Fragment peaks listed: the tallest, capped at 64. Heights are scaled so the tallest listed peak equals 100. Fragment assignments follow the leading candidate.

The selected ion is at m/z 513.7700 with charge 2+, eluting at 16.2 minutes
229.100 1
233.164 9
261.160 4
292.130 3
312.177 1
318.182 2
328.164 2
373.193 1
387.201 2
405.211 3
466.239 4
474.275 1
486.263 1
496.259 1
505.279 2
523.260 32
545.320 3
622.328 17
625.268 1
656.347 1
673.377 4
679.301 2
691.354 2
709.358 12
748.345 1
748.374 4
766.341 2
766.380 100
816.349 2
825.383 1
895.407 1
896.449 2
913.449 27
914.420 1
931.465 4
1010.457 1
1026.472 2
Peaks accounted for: 466.24 [y4], 523.26 [y5 +G], 622.33 [y6 +V], 709.36 [y7 +S], 766.38 [y8 +G], 913.45 [y9 +F], 261.16 [b2 +IF], 318.18 [b3 +G], 405.21 [b4 +S], 691.35 [y7-H2O], 748.37 [y8-H2O], 387.20 [b4-H2O], 233.16 [a2], 292.13 [internal-FGS]
Sequence: IFGSVGSGFR [99%]
Modifications: none
Formula: C47H71N13O13
Calculated monoisotopic mass: 1025.5294 Da
Share of listed intensity explained: 85%
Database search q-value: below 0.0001
Source protein: TonB-dependent receptor (Amuc_1684, B2UM58)
Residues: 442-451
Measured neutral mass: 1025.525 Da
Order taken from the database: S7-R10

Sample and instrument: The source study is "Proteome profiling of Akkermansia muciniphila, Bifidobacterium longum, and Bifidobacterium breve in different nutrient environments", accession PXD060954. Sample organism: Akkermansia muciniphila ATCC BAA-835. Recorded for this sample: strain: ATCC BAA-835; treatment: monoculture; medium: BHI base medium; material: cell pellet; time: 24 h. Protein cleavage by trypsin. What were the spectra measured on? timsTOF Pro.